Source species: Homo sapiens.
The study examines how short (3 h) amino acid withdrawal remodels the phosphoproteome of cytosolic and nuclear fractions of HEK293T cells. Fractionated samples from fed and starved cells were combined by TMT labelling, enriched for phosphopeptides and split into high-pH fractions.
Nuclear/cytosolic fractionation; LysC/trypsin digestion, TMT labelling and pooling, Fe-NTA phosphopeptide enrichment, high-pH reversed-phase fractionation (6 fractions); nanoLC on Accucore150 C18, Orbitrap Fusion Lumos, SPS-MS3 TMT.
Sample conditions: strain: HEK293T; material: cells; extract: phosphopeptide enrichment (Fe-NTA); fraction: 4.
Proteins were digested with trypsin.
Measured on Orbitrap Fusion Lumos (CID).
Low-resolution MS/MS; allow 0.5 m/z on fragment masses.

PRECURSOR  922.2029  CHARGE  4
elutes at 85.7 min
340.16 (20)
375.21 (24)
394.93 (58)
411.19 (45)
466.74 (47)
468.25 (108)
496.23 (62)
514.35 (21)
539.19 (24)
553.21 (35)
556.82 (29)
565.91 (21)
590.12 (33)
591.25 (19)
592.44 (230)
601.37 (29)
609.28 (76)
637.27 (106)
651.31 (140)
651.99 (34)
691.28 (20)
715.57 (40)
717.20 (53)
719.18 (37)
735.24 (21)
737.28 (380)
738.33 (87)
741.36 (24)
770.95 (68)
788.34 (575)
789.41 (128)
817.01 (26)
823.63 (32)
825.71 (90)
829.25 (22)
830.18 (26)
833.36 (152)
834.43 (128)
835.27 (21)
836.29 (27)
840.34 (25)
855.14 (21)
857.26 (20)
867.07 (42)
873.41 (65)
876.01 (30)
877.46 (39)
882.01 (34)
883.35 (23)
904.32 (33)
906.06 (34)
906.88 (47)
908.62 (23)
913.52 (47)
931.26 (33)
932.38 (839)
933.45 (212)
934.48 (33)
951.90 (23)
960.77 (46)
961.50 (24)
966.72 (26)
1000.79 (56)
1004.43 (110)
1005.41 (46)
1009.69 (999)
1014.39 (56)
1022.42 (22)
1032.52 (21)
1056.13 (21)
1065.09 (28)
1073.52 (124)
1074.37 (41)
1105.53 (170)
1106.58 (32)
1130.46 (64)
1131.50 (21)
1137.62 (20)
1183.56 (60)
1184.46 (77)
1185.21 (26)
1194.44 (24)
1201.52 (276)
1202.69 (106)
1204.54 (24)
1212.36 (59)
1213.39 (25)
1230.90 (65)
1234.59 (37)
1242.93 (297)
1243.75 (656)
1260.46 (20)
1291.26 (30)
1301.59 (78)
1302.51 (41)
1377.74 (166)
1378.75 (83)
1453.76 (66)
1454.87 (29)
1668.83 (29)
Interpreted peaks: 375.21 -> y3, 691.28 -> y6, 788.34 -> y7, 1004.43 -> y9, 1105.53 -> y10, 553.21 -> y10²⁺, 1204.54 -> y11, 1301.59 -> y12, 651.31 -> y12²⁺, 1009.69 -> y19²⁺, 1073.52 -> y20²⁺, 1242.93 -> y23²⁺, 1377.74 -> y26²⁺, 411.19 -> b1, 637.27 -> b3, 833.36 -> b5, 932.38 -> b6, 1130.46 -> b8, 1201.52 -> b9, 1668.83 -> b13, 539.19 -> b3-H3PO4, 1032.52 -> b8-H3PO4, 1183.56 -> b9-H2O, 609.28 -> a3, 789.41 -> y7 iso1, 933.45 -> b6 iso1, 1005.41 -> y9 iso1, 1106.58 -> y10 iso1, 1131.50 -> b8 iso1, 1202.69 -> b9 iso1, 1302.51 -> y12 iso1
Match: [TMT6plex]-T[Phospho]PEPVVPTAPELQPSTSTDQPVTSEPTSQVTR
Estimated probability: 0.99
Formula: C152[13C]4H255N39[15N]O60P; Theoretical neutral mass: 3684.7974 Da; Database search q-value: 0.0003; Organism: Homo sapiens; Precursor neutral mass: 3684.782 Da; Residues whose order the peaks leave open: P2-E3, P4-V5, P7-T8, P10-L12, P14-Q20, S24-E25, T27-Q29, V30-R32